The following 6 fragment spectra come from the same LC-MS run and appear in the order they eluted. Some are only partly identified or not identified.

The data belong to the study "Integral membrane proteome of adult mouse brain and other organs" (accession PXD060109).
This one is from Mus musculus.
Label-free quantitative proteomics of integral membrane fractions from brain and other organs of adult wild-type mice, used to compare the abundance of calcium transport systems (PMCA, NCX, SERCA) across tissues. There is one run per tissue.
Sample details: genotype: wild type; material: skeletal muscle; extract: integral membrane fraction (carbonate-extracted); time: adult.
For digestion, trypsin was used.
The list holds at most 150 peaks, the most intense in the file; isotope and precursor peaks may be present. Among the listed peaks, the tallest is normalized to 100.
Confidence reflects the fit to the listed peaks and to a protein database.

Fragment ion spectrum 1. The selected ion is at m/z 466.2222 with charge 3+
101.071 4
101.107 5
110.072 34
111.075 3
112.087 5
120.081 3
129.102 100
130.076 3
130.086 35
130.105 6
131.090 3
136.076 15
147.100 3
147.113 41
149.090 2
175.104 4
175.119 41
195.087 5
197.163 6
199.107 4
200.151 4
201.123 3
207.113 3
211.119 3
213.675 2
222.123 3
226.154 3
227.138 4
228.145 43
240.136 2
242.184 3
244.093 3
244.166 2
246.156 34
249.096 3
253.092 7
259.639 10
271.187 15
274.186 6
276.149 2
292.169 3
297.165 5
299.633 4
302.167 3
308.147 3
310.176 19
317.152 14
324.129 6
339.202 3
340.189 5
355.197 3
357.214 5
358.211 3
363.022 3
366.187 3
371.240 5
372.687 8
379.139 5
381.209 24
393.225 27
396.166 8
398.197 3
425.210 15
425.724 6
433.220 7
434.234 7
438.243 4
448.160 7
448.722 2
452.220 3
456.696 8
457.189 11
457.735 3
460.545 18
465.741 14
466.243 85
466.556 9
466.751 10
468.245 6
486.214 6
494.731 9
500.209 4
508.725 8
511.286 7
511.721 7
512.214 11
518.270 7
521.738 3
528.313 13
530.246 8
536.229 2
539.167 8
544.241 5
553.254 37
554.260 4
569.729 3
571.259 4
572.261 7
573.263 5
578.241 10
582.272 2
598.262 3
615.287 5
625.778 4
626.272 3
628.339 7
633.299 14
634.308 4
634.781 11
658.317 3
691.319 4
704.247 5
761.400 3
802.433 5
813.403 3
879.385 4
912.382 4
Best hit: KLDQC[Trioxidation]KDHAYK
How sure: 0.90
Formula: C58H93N17O21S; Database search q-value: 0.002; Source protein: Nebulin (Neb, A0A571BF58); Precursor neutral mass: 1395.645 Da
Fragment ions:
m/z 147.11: y1+
m/z 310.18: y2+
m/z 381.21: y3+
m/z 518.27: y4+
m/z 259.64: y4++
m/z 633.30: y5+
m/z 317.15: y5++
m/z 761.40: y6+
m/z 912.38: y7+
m/z 456.70: y7++
m/z 578.24: y9++
m/z 634.78: y10++
m/z 242.18: b2+
m/z 357.21: b3+
m/z 879.39: b7+
m/z 508.73: b8++
m/z 544.24: b9++
m/z 625.78: b10++
m/z 129.10: y1-H2O+
m/z 130.09: y1-NH3+
m/z 615.29: y5-H2O+
m/z 308.15: y5-H2O++
m/z 372.69: y6-NH3++
m/z 511.72: y8-H2O++
m/z 512.21: y8-NH3++
m/z 569.73: y9-NH3++
m/z 339.20: b3-H2O+
m/z 340.19: b3-NH3+
m/z 468.25: b4-NH3+
m/z 500.21: b8-NH3++
m/z 101.11: a1+
m/z 460.55: precursor-NH3+++
m/z 324.13: int(DHA)
m/z 101.07: immonium Q
m/z 110.07: immonium H
m/z 136.08: immonium Y
m/z 111.08: immonium H 13C
m/z 130.11: y1-H2O+ 13C
m/z 131.09: y1-NH3+ 13C
m/z 634.31: y5+ 13C

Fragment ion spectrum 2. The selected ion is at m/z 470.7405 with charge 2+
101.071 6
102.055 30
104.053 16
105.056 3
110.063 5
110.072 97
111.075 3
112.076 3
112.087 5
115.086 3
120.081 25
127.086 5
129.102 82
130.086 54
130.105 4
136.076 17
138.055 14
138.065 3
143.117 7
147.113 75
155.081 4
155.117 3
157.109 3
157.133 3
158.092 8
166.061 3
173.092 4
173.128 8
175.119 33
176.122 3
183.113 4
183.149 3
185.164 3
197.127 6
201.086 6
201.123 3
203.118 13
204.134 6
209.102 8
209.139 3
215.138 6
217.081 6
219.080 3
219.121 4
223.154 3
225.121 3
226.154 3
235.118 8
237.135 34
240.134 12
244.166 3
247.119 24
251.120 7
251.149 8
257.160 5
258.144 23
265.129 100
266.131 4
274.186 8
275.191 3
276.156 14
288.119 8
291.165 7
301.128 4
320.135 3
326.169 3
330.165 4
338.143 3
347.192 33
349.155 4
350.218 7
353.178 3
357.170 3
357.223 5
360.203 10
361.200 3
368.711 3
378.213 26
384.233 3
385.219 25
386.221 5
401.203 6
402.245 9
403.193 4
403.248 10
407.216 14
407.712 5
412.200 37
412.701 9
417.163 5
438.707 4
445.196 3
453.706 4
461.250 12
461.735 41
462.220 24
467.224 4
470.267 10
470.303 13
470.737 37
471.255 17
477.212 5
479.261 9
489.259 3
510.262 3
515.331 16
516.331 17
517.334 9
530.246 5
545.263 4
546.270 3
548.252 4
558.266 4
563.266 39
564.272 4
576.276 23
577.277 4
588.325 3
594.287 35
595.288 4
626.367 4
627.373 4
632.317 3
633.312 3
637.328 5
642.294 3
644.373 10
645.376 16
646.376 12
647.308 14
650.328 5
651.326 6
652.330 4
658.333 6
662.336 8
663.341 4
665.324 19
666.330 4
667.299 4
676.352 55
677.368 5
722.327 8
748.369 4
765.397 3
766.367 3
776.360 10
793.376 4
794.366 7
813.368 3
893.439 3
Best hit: [Formyl]-VHLTDAEK
How sure: 0.90
Formula: C40H65N11O15; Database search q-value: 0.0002; Precursor neutral mass: 939.466 Da
Fragment ions:
m/z 147.11: y1+
m/z 276.16: y2+
m/z 347.19: y3+
m/z 462.22: y4+
m/z 563.27: y5+
m/z 676.35: y6+
m/z 265.13: b2+
m/z 378.21: b3+
m/z 479.26: b4+
m/z 240.13: b4++
m/z 594.29: b5+
m/z 665.32: b6+
m/z 794.37: b7+
m/z 129.10: y1-H2O+
m/z 130.09: y1-NH3+
m/z 258.14: y2-H2O+
m/z 330.17: y3-NH3+
m/z 445.20: y4-NH3+
m/z 247.12: b2-H2O+
m/z 360.20: b3-H2O+
m/z 461.25: b4-H2O+
m/z 576.28: b5-H2O+
m/z 647.31: b6-H2O+
m/z 776.36: b7-H2O+
m/z 237.14: a2+
m/z 350.22: a3+
m/z 637.33: a6+
m/z 766.37: a7+
m/z 461.74: precursor-H2O++
m/z 470.74: precursor++
m/z 173.09: int(AE-CO)
m/z 197.13: int(LT-H2O)
m/z 201.09: int(AE)
m/z 215.14: int(LT)
m/z 217.08: int(TD)
m/z 223.15: int(HL-CO)
m/z 251.15: int(HL)
m/z 288.12: int(TDA)
m/z 401.20: int(LTDA)
m/z 417.16: int(TDAE)
m/z 467.22: int(HLTD)
m/z 102.06: immonium E
m/z 110.07: immonium H
m/z 111.08: immonium H 13C
m/z 130.11: y1-H2O+ 13C
m/z 266.13: b2+ 13C
m/z 564.27: y5+ 13C
m/z 577.28: b5-H2O+ 13C
m/z 595.29: b5+ 13C
m/z 666.33: b6+ 13C

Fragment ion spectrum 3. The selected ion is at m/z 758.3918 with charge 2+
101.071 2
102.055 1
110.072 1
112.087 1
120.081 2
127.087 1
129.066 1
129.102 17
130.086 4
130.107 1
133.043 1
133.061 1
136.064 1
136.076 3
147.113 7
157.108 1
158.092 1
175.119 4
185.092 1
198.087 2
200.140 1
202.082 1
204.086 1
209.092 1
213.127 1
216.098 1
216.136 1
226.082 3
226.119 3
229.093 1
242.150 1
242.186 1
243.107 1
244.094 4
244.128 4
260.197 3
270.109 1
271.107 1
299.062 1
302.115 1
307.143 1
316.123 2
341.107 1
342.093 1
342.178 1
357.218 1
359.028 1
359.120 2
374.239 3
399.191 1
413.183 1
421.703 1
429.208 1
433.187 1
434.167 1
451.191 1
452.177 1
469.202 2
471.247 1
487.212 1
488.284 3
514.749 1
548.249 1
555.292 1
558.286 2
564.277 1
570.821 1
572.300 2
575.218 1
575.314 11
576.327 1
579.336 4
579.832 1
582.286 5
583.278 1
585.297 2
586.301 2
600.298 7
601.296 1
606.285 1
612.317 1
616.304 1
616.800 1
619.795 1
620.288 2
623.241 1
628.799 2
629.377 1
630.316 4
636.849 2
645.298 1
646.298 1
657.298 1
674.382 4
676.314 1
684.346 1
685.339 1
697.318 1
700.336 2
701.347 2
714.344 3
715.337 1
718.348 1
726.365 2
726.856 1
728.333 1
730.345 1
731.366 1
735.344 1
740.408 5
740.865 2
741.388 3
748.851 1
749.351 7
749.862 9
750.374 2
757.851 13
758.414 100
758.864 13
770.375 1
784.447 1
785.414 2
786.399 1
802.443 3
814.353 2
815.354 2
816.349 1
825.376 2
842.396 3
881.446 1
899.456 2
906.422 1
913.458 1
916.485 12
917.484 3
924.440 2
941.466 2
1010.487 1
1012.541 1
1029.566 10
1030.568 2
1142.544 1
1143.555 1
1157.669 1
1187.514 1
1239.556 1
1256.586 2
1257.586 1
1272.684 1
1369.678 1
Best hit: [Formyl]-SQDKLNQVSNNIK
How sure: 0.75
Alternative assignments: S[Formyl]QDKLNQVSNNIK, probability 0.15
Positional isomers that this scan does not fully resolve.
Source protein: Very-long-chain 3-oxoacyl-CoA reductase (Hsd17b12, O70503); Precursor neutral mass: 1514.769 Da
Fragment ions (first sequence):
m/z 147.11: y1+
m/z 260.20: y2+
m/z 374.24: y3+
m/z 488.28: y4+
m/z 575.31: y5+
m/z 674.38: y6+
m/z 802.44: y7+
m/z 916.49: y8+
m/z 1029.57: y9+
m/z 1157.67: y10+
m/z 579.34: y10++
m/z 1272.68: y11+
m/z 636.85: y11++
m/z 244.09: b2+
m/z 359.12: b3+
m/z 487.21: b4+
m/z 600.30: b5+
m/z 714.34: b6+
m/z 842.40: b7+
m/z 421.70: b7++
m/z 941.47: b8+
m/z 514.75: b9++
m/z 1142.54: b10+
m/z 1256.59: b11+
m/z 628.80: b11++
m/z 1369.68: b12+
m/z 685.34: b12++
m/z 129.10: y1-H2O+
m/z 130.09: y1-NH3+
m/z 242.19: y2-H2O+
m/z 357.22: y3-NH3+
m/z 558.29: y5-NH3+
m/z 785.41: y7-NH3+
m/z 899.46: y8-NH3+
m/z 1012.54: y9-NH3+
m/z 570.82: y10-NH3++
m/z 226.08: b2-H2O+
m/z 341.11: b3-H2O+
m/z 342.09: b3-NH3+
m/z 469.20: b4-H2O+
m/z 582.29: b5-H2O+
m/z 583.28: b5-NH3+
m/z 697.32: b6-NH3+
m/z 825.38: b7-NH3+
m/z 924.44: b8-NH3+
m/z 1010.49: b9-H2O+
m/z 1239.56: b11-NH3+
m/z 619.80: b11-H2O++
m/z 620.29: b11-NH3++
m/z 216.10: a2+
m/z 572.30: a5+
m/z 202.08: int(SN)
m/z 216.14: int(DK-CO)
m/z 229.09: int(NN)
m/z 243.11: int(NQ)
m/z 244.13: int(DK)
m/z 316.12: int(SNN)
m/z 342.18: int(NQV)
m/z 429.21: int(NQVS)
m/z 101.07: immonium Q
m/z 130.11: y1-H2O+ 13C
m/z 579.83: y10++ 13C
m/z 601.30: b5+ 13C
m/z 917.48: y8+ 13C
m/z 1030.57: y9+ 13C
m/z 1143.56: b10+ 13C
m/z 1257.59: b11+ 13C

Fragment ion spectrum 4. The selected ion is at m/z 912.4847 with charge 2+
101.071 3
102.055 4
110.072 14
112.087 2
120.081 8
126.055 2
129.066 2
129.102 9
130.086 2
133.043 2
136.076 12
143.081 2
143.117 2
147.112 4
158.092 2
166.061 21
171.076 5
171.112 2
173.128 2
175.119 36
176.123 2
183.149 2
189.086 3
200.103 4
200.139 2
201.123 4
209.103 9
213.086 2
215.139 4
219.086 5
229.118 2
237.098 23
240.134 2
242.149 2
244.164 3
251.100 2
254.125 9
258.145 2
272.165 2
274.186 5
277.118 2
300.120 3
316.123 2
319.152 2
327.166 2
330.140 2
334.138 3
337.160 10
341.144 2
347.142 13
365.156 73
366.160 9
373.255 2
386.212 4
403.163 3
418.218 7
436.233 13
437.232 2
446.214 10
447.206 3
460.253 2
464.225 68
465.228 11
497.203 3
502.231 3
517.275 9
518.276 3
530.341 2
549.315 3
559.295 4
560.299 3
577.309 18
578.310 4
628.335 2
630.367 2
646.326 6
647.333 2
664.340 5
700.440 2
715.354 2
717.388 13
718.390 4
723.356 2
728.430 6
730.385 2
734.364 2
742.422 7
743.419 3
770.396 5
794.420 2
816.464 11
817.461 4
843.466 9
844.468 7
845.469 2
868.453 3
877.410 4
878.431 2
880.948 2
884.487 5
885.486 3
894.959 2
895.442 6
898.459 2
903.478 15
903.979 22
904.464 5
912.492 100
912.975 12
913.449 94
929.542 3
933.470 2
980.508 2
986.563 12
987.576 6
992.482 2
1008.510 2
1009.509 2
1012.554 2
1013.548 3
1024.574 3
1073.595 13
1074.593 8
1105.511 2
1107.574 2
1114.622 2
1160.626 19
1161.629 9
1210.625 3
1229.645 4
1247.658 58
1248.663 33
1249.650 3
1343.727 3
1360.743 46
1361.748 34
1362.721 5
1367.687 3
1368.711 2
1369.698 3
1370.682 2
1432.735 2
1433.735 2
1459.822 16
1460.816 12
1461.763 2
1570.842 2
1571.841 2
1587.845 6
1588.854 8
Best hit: [Formyl]-HAQVISSSGIVSLGIGDR
How sure: 0.90
Formula: C77H130N24O27; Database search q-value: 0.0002; Source protein: Collagen alpha-3(VI) chain (Col6a3, E9PWQ3); Precursor neutral mass: 1822.955 Da
Fragment ions:
m/z 175.12: y1+
m/z 460.25: y4+
m/z 517.28: y5+
m/z 717.39: y7+
m/z 816.46: y8+
m/z 929.54: y9+
m/z 986.56: y10+
m/z 1073.60: y11+
m/z 1160.63: y12+
m/z 1247.66: y13+
m/z 1360.74: y14+
m/z 1459.82: y15+
m/z 166.06: b1+
m/z 237.10: b2+
m/z 365.16: b3+
m/z 464.23: b4+
m/z 577.31: b5+
m/z 664.34: b6+
m/z 1008.51: b10+
m/z 1107.57: b11+
m/z 158.09: y1-NH3+
m/z 330.14: y3-NH3+
m/z 1229.65: y13-H2O+
m/z 1343.73: y14-NH3+
m/z 1570.84: y16-NH3+
m/z 219.09: b2-H2O+
m/z 446.21: b4-H2O+
m/z 559.30: b5-H2O+
m/z 646.33: b6-H2O+
m/z 877.41: b9-H2O+
m/z 209.10: a2+
m/z 337.16: a3+
m/z 436.23: a4+
m/z 549.32: a5+
m/z 903.48: precursor-H2O++
m/z 903.98: precursor-NH3++
m/z 143.12: int(GI-CO)
m/z 171.11: int(GI)
m/z 173.13: int(IS-CO)
m/z 200.10: int(AQ)
m/z 201.12: int(IS)
m/z 240.13: int(SGI-H2O)
m/z 258.15: int(SGI)
m/z 101.07: immonium Q
m/z 110.07: immonium H
m/z 112.09: immonium R-NH3
m/z 176.12: y1+ 13C
m/z 366.16: b3+ 13C
m/z 437.23: a4+ 13C
m/z 465.23: b4+ 13C
m/z 518.28: y5+ 13C
m/z 560.30: b5-H2O+ 13C
m/z 578.31: b5+ 13C
m/z 647.33: b6-H2O+ 13C
m/z 718.39: y7+ 13C
m/z 817.46: y8+ 13C
m/z 1009.51: b10+ 13C
m/z 1074.59: y11+ 13C
m/z 1161.63: y12+ 13C
m/z 1248.66: y13+ 13C
m/z 1361.75: y14+ 13C
m/z 1460.82: y15+ 13C
m/z 1571.84: y16-NH3+ 13C

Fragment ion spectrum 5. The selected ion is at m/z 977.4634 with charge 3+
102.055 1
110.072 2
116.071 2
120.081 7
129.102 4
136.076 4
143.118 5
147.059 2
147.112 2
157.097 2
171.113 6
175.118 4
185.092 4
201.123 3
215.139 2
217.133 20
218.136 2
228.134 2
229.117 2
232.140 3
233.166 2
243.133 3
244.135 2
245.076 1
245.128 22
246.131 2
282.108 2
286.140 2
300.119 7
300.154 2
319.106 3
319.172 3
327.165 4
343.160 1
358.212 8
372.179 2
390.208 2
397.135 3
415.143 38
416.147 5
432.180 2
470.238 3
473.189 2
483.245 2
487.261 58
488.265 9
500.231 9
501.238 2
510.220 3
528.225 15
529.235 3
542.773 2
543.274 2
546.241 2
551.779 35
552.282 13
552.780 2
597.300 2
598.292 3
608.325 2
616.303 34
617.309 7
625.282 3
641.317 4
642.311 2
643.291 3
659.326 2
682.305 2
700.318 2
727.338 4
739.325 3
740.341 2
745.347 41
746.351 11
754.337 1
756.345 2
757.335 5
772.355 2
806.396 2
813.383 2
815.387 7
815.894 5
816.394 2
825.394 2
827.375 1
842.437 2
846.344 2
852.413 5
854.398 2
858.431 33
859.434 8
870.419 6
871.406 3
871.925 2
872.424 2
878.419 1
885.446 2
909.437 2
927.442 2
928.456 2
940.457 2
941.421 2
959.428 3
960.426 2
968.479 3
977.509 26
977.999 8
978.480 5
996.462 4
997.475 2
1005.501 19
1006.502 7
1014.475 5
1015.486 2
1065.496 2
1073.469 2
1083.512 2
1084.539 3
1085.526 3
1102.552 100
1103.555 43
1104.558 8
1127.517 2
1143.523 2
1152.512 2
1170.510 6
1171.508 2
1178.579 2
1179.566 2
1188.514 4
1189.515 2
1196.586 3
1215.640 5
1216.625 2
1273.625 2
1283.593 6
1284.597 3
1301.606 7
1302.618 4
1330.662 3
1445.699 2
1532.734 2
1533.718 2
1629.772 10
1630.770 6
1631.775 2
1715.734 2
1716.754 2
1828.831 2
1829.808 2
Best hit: not identified
Precursor neutral mass: 2929.368 Da

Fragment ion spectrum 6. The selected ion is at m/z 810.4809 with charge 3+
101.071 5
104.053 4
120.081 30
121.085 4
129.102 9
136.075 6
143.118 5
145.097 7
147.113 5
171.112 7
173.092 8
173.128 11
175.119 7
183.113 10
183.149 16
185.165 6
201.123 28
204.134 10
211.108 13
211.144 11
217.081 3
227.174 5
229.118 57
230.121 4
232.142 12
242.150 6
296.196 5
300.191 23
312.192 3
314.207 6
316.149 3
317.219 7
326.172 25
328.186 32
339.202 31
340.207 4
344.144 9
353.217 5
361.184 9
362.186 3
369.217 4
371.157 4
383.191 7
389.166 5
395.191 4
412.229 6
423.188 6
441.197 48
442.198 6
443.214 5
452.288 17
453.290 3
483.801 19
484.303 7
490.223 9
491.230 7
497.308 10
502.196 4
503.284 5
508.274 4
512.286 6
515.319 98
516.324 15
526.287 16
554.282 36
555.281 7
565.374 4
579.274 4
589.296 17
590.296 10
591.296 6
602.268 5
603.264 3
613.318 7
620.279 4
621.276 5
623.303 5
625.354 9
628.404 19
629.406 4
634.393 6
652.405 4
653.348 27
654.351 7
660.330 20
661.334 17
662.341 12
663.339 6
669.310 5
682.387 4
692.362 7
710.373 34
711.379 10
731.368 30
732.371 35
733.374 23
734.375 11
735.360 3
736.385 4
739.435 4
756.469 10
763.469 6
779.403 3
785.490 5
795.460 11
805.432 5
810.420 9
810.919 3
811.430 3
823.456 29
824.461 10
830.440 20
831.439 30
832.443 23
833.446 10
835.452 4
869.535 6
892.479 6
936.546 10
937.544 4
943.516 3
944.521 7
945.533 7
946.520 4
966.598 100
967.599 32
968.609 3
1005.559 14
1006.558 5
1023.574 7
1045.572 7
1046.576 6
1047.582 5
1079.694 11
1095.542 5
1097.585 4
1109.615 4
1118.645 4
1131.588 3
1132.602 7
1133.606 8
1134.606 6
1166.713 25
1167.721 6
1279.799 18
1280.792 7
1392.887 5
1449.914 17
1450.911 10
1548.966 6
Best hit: [Formyl]-SLVPLDDLVGIISLPLQIPTLGK
How sure: 0.80
Alternative assignments: S[Formyl]LVPLDDLVGIISLPLQIPTLGK, probability 0.10
Positional isomers that this scan does not fully resolve.
Source protein: Ryanodine receptor 1 (Ryr1, E9PZQ0); Precursor neutral mass: 2428.421 Da
Fragment ions (first sequence):
m/z 147.11: y1+
m/z 204.13: y2+
m/z 317.22: y3+
m/z 515.32: y5+
m/z 628.40: y6+
m/z 756.47: y7+
m/z 869.54: y8+
m/z 966.60: y9+
m/z 483.80: y9++
m/z 1079.69: y10+
m/z 1166.71: y11+
m/z 1279.80: y12+
m/z 1392.89: y13+
m/z 1449.91: y14+
m/z 1548.97: y15+
m/z 229.12: b2+
m/z 328.19: b3+
m/z 653.35: b6+
m/z 129.10: y1-H2O+
m/z 497.31: y5-H2O+
m/z 739.44: y7-NH3+
m/z 211.11: b2-H2O+
m/z 201.12: a2+
m/z 300.19: a3+
m/z 625.35: a6+
m/z 296.20: int(IIS-H2O)
m/z 312.19: int(IPT)
m/z 314.21: int(IIS)
m/z 326.17: int(PLD)
m/z 339.20: int(PLQ)
m/z 344.14: int(LDD)
m/z 441.20: int(PLDD)
m/z 443.21: int(DDLV)
m/z 452.29: int(LPLQ)
m/z 554.28: int(PLDDL)
m/z 101.07: immonium Q
m/z 230.12: b2+ 13C
m/z 340.21: int(PLQ) 13C
m/z 442.20: int(PLDD) 13C
m/z 453.29: int(LPLQ) 13C
m/z 484.30: y9++ 13C
m/z 516.32: y5+ 13C
m/z 555.28: int(PLDDL) 13C
m/z 629.41: y6+ 13C
m/z 654.35: b6+ 13C
m/z 967.60: y9+ 13C
m/z 968.61: y9+ 13C2
m/z 1167.72: y11+ 13C
m/z 1280.79: y12+ 13C
m/z 1450.91: y14+ 13C